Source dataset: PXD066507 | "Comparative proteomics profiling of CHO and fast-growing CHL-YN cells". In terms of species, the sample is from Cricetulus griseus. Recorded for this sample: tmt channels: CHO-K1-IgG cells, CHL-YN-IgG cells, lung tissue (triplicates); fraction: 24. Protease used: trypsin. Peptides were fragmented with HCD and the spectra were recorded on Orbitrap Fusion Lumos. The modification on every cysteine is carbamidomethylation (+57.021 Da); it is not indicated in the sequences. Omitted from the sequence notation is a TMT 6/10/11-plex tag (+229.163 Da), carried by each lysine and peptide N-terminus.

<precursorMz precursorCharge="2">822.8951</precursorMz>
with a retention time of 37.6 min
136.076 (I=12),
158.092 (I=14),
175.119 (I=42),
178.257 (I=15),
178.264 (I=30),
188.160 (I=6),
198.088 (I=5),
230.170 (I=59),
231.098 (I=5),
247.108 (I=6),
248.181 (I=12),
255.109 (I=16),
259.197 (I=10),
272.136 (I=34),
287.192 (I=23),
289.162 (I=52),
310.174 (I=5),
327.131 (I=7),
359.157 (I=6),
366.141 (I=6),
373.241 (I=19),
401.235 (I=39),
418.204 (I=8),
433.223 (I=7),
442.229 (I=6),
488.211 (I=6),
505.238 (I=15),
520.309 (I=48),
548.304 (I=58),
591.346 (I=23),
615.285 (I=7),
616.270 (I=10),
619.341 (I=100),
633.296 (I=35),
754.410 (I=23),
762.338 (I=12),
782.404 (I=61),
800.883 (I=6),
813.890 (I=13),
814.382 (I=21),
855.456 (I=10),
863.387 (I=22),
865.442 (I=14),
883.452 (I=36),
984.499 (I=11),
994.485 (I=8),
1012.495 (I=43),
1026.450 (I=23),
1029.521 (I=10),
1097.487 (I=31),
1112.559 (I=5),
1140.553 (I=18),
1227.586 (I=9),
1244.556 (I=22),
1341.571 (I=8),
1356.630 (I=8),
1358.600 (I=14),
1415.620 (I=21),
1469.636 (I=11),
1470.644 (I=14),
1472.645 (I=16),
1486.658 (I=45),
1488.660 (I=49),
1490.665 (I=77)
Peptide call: GNFAYTEQSENR
ID confidence: high, 99%
Calculated mass: 1643.7743 Da
Mass error: +0.8 ppm
Explained intensity: 74%
Bonds covered: 11 of 11
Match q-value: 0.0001
Order taken from the database: none
Peak assignments: 136.076: immonium Y; 158.092: y1-NH3; 175.119: y1; 230.170: whole tag; 231.098: internal TE; 259.197: a1; 272.136: y2-NH3; 287.192: b1; 289.162: y2; 359.157: internal TEQ; 373.241: a2; 401.235: b2; 418.204: y3; 488.211: y4-NH3; 505.238: y4; 520.309: a3; 548.304: b3; 591.346: a4; 615.285: y5-H2O; 616.270: y5-NH3; 619.341: b4; 633.296: y5; 754.410: a5; 762.338: y6; 782.404: b5; 813.890: prec-H2O^2; 814.382: prec-NH3^2; 855.456: a6; 863.387: y7; 865.442: b6-H2O; 883.452: b6; 984.499: a7; 994.485: b7-H2O; 1012.495: b7; 1026.450: y8; 1097.487: y9; 1112.559: a8; 1140.553: b8; 1227.586: b9; 1244.556: y10; 1341.571: y11-NH3; 1356.630: b10; 1358.600: y11